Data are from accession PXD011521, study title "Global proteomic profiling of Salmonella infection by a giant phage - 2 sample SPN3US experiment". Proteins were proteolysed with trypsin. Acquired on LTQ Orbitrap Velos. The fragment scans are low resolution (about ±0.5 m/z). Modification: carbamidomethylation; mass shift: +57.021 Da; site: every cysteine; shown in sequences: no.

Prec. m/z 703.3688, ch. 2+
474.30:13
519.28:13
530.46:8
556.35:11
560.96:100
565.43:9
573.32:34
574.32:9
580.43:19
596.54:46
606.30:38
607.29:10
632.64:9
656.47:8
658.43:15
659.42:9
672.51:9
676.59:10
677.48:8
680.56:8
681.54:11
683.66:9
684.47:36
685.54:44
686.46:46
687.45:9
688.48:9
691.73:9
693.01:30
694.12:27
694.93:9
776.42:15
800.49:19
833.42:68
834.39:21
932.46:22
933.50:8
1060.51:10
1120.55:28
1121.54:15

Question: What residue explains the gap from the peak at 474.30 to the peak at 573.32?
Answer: For a gap of 99.02, the match is valine (V), with residue mass 99.07.

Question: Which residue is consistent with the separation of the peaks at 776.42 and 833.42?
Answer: A difference of 57.00 is observed; it matches glycine (G), residue mass 57.02.

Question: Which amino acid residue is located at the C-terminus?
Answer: It is arginine (R).

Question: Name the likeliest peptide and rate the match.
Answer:
#1 FVVQVGAVSDQTR, probability 99%

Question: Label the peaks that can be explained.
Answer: [(519.28, "y4+"), (606.30, "y5+"), (776.42, "y7+"), (833.42, "y8+"), (932.46, "y9+"), (1060.51, "y10+"), (580.43, "y11++"), (474.30, "b4+"), (573.32, "b5+"), (800.49, "b8+"), (556.35, "b5-NH3+"), (574.32, "b5+ iso1"), (607.29, "y5+ iso1"), (834.39, "y8+ iso1"), (933.50, "y9+ iso1")]

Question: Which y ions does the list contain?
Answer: y4, y5, y7, y8, y9, y10 and y11.

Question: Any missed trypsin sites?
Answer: Zero.

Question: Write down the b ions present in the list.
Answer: b4, b5 and b8.